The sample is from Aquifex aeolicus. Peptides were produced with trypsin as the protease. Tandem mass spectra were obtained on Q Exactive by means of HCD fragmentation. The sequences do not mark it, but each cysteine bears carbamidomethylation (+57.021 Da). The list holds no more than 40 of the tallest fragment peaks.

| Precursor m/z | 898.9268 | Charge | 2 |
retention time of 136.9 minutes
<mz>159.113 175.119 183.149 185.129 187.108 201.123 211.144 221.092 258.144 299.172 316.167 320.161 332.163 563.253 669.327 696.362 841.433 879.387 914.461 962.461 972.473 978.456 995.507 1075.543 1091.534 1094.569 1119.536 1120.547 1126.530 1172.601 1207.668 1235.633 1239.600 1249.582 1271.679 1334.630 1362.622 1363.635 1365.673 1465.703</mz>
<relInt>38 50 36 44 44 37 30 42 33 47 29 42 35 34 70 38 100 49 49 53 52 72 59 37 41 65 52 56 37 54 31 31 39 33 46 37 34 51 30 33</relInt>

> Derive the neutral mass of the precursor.
With 1.00728 as the proton mass, (m/z − 1.00728) × 2 = 1795.839 Da.

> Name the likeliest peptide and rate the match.
ALMFNEIVDEEIAM[Oxidation]R [90%]

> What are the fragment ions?
978.456	y8
175.119	y1
914.461	y8-CH4SO
879.387	y7
185.129	b2
1091.534	y9
1334.630	y11
316.167	b3
Probably mixed in: YGVLNEFMPDFLGHR [z=2] - b2 221.092, b3 320.161, y7 841.433, y8 972.473, y9 1119.536, y11 1362.622